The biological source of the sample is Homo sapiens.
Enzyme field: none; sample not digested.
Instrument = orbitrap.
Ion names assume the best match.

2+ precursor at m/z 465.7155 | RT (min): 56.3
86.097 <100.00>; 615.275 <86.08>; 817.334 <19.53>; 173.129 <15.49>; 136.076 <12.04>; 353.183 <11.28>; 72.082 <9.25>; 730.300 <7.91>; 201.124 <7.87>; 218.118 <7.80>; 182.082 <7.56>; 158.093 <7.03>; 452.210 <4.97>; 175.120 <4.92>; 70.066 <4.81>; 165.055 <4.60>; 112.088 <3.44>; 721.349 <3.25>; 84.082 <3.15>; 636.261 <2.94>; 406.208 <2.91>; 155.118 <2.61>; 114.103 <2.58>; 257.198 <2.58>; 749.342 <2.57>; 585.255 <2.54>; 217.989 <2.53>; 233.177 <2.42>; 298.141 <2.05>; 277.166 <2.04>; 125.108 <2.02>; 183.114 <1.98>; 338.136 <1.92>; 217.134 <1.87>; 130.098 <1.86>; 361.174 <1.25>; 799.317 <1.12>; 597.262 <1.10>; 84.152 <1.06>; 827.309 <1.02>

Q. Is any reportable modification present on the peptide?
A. No, none to report.

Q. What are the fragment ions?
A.
ion	m/z
y1+	182.08
y6+	615.28
y7+	730.30
y8+	817.33
b2+	201.12
b8+	749.34
y6-H2O+	597.26
y8-H2O+	799.32
b2-H2O+	183.11
b3-H2O+	298.14
a2+	173.13
a8+	721.35
imm. L/I	86.10
imm. Y	136.08

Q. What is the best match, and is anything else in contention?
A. LSDGTGAFY
Confidence: good, 95%